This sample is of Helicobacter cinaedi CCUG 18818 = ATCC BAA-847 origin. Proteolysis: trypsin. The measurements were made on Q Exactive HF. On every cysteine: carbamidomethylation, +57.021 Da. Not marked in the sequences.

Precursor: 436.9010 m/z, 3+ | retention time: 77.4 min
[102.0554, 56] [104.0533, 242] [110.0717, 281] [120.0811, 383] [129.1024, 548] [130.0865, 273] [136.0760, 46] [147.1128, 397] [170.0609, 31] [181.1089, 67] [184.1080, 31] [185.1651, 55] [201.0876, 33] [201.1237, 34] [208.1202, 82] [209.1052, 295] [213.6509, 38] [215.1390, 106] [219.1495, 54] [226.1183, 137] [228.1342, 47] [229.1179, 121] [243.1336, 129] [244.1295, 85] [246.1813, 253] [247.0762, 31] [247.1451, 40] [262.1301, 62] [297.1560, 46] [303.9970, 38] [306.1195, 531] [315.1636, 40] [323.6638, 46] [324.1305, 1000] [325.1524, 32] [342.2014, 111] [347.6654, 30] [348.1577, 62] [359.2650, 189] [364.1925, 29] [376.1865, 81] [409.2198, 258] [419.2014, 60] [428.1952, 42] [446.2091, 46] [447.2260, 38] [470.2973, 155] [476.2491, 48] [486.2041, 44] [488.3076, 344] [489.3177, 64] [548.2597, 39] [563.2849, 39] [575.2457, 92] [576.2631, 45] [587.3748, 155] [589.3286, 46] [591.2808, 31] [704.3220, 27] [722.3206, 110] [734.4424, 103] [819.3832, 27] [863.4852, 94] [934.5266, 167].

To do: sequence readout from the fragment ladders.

Precursor m/z 436.9010, charge 3+, neutral mass 1307.681 Da.

y ions read from the C-terminal end; the starting point is water plus a proton (19.018):
y1 147.1128: +128.0950 = K
y2 246.1813: +99.0685 = V
y3 359.2650: +113.0837 = L/I
y4 488.3076: +129.0426 = E
y5 587.3748: +99.0672 = V
y6 734.4424: +147.0676 = F
y7 863.4852: +129.0428 = E
y8 934.5266: +71.0414 = A
Interval from the last y ion to the full peptide (MH+): 374.16 = a gap, not read here

Here is the b series, read from the N-terminus and starting from a proton (1.007):
b2 247.0762: +246.0689 = a mass that would fit D + M
b4 446.2091: +199.1329 = a mass that would fit A + K
b5 575.2457: +129.0366 = E
b6 722.3206: +147.0749 = F

Across the two ladders, b 247.0762 to the complement of y 934.5266: 128.09 = K

That gives [246.0689 Da]KAEFVELVK; these steps do not settle the rest. L is written for L/I.

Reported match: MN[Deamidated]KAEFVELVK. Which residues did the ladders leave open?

- MN[Deamidated]: calculated 246.067, observed 246.0689
Peptide mass: 1307.680 Da (calculated).

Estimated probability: 0.99
Ions assigned: y1-H2O+ = 129.1024, y1+ = 147.1128, immonium F = 120.0811, y4+ = 488.3076, y1-NH3+ = 130.0865, y2+ = 246.1813, immonium M = 104.0533, y3+ = 359.2650, y8+ = 934.5266, y5+ = 587.3748, y4-H2O+ = 470.2973, VEL internal = 342.2014, b6+ = 722.3206, y6+ = 734.4424, y7+ = 863.4852, b5+ = 575.2457, EFV internal = 376.1865, AEF internal = 348.1577, immonium E = 102.0554, KAEF internal = 476.2491, b4+ = 446.2091, y10++ = 589.3286, b4-H2O+ = 428.1952, N[Deamidated]KA internal = 315.1636, AEFV internal = 447.2260, b2+ = 247.0762